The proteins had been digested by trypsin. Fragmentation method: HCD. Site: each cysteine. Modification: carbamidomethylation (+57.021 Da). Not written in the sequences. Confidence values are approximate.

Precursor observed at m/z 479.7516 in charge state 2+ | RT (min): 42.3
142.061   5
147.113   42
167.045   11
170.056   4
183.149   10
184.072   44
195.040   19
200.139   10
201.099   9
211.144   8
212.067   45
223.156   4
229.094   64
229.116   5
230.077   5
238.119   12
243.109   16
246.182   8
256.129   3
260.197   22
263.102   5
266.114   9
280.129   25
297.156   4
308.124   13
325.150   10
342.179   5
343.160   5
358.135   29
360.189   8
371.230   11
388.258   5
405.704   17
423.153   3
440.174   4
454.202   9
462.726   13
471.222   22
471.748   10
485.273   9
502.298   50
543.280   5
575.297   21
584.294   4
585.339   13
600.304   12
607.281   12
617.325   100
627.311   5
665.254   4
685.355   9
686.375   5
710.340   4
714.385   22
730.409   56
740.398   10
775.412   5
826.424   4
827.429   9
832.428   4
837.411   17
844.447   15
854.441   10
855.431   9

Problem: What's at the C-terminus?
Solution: Lysine, K.

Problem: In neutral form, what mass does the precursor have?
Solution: 957.489 Da [(m/z − 1.00728) × 2].

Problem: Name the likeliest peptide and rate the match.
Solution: NNIDNQIK
Match confidence: 99%
Also possible: n/a

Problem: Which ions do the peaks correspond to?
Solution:
mz,ion
147.113,y(1)
260.197,y(2)
388.258,y(3)
502.298,y(4)
617.325,y(5)
730.409,y(6)
844.447,y(7)
229.094,b(2)
342.179,b(3)
371.230,y(3)-17
485.273,y(4)-17
600.304,y(5)-17
827.429,y(7)-17
212.067,b(2)-17
325.150,b(3)-17
440.174,b(4)-17
201.099,a(2)
229.116,ID internal
230.077,DN internal
243.109,NQ internal
343.160,NID internal
358.135,DNQ internal
471.222,IDNQ internal

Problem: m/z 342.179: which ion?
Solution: The peak at m/z 342.179 comes from b(3), that is, the first 3 residues (NNI), charge 1+.

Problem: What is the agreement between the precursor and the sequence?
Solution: Computed m/z 479.7513, giving +0.7 ppm error.

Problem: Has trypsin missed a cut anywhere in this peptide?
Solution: Missed cleavages: none.